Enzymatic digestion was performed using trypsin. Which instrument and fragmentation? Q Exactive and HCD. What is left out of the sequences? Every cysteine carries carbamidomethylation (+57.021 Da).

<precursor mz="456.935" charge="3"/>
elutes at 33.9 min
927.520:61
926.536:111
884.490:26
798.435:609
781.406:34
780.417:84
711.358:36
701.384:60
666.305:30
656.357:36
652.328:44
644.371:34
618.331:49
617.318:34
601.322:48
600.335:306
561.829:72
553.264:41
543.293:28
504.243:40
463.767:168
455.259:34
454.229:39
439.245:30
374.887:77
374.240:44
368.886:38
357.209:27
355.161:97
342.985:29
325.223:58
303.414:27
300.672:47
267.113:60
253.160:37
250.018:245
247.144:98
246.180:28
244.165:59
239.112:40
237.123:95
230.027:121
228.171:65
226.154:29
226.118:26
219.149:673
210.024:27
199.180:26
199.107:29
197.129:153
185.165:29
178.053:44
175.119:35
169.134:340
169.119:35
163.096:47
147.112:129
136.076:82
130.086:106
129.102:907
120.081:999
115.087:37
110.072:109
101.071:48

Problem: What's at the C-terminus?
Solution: Lysine, symbol K.

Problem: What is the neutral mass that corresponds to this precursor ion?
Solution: 1367.783 Da, where the mass equals 3 times (m/z − 1.00728).

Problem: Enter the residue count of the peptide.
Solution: 12 amino acid residues.

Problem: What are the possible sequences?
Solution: FVPVKPTPEQVK, probability 0.99

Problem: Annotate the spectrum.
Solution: 147.112 = y1, 246.180 = y2, 374.240 = y3, 600.335 = y5, 300.672 = y5(2+), 701.384 = y6, 798.435 = y7, 926.536 = y8, 463.767 = y8(2+), 561.829 = y10(2+), 374.887 = y10(3+), 247.144 = b2, 129.102 = y1-18, 130.086 = y1-17, 228.171 = y2-18, 357.209 = y3-17, 780.417 = y7-18, 781.406 = y7-17, 455.259 = y8-17(2+), 219.149 = a2, 169.134 = int. VP-28, 197.129 = int. VP, 199.107 = int. PT, 226.154 = int. KP, 325.223 = int. PVK, 355.161 = int. PEQ, 454.229 = int. PEQV, 553.264 = int. PTPEQ, 652.328 = int. PTPEQV, 101.071 = imm Q, 120.081 = imm F